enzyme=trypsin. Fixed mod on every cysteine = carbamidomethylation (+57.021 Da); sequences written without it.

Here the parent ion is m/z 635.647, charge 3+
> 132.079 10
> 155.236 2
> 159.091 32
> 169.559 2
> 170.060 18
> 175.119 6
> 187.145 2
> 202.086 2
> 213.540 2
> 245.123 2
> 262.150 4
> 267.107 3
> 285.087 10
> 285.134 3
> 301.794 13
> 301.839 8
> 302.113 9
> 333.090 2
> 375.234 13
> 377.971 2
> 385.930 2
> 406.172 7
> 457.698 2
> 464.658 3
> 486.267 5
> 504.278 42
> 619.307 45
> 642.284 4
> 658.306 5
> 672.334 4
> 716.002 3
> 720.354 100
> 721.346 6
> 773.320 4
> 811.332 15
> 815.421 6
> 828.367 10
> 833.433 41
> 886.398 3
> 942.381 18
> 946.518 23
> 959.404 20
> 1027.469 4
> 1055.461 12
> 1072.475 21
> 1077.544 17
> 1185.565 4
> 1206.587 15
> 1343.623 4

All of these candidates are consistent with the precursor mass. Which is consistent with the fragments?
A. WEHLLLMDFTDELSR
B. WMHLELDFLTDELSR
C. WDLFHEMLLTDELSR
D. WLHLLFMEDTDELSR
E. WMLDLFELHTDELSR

Option C: WDLFHEMLLTDELSR. Matching b and y ions: 7 for A, 9 for B, 14 for C, 7 for D and 7 for E.

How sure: 99%
Peak assignments: 175.12: y1; 262.15: y2; 375.23: y3; 504.28: y4; 619.31: y5; 720.35: y6; 833.43: y7; 946.52: y8; 1206.59: y10; 672.33: y11++; 302.11: b2; 828.37: b6; 959.40: b7; 1185.57: b9; 245.12: y2-NH3; 486.27: y4-H2O; 815.42: y7-H2O; 267.11: internal-HE; 285.13: internal-FH; 159.09: immonium W